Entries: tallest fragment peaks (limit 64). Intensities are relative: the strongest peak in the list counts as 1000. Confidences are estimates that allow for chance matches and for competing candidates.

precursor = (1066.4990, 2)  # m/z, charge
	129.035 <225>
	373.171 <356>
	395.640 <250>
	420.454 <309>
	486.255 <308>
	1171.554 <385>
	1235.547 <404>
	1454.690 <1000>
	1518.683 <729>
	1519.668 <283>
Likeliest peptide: GLSDLQPWPEQM[Oxidation]AIAC[Carbamidomethyl]GSR (prob. 60%)
Labelled peaks: 1235.55 [y11] | 1518.68 [y13] | 373.17 [b4] | 486.26 [b5] | 1171.55 [y11-CH4SO] | 1454.69 [y13-CH4SO]

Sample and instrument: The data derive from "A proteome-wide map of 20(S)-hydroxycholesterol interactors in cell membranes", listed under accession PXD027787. Sample source (organism): Mus musculus. A biotinylated, photoreactive chemoproteomics probe mimicking the osteogenic oxysterol 20(S)-hydroxycholesterol was used to map its protein interactors in membranes of living mouse fibroblasts. Probe pulldowns with competition by 20(S)-hydroxycholesterol and related sterols were quantified by TMT multiplexing or label-free analysis. Biotinylated probe pulldowns from NIH3T3 cell lysates; on-bead reduction, alkylation and trypsin digestion; C18 stage-tip desalting; TMT6/TMT10 labelling or label-free; Orbitrap Eclipse with real-time search and Q Exactive HF. Conditions of this sample: strain: NIH3T3; material: cell lysate; extract: biotinylated 20(S)-hydroxycholesterol probe pulldown. Digested with trypsin. Acquired with HCD fragmentation.